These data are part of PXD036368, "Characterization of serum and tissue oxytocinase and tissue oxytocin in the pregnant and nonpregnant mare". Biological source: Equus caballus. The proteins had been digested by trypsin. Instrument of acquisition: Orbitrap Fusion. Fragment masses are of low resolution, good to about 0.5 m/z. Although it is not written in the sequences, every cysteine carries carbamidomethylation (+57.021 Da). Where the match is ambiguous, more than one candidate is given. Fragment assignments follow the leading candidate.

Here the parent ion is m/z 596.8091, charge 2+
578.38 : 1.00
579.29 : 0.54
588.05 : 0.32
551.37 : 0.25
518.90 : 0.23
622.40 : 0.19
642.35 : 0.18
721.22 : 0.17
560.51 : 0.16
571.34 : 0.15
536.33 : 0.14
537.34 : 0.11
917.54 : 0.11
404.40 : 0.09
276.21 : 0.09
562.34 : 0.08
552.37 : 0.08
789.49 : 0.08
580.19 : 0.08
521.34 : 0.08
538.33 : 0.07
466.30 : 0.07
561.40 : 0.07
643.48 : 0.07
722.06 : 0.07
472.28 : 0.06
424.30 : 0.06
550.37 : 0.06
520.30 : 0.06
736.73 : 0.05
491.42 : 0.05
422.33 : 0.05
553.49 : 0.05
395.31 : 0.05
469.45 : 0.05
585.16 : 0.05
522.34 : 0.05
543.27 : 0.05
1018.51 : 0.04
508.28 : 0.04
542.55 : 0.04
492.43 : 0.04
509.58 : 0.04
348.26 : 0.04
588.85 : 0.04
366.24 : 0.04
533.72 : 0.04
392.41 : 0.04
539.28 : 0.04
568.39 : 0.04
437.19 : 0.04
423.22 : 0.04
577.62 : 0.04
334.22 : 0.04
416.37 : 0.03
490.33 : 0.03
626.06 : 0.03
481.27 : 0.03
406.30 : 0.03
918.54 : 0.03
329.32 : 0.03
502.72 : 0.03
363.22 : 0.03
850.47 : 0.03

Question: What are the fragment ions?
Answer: y2 at 276.21; y3 at 404.40; b4 at 472.28; y8²⁺ at 518.90; y4 at 551.37; y4+i at 552.37; y9²⁺ at 568.39; b5 at 571.34; p-H2O²⁺ at 588.05; y5 at 622.40; b6 at 642.35; b6+i at 643.48; b7 at 789.49; y7 at 850.47; b8 at 917.54; b8+i at 918.54; b9 at 1018.51

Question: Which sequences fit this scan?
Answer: GVWEVAFQTR
Posterior probability: 99%
Other possibilities: none in contention

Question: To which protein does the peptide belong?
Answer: Uterine serpin (D5SHI5), residues 216 to 225 (other genes whose proteins hold it: 2).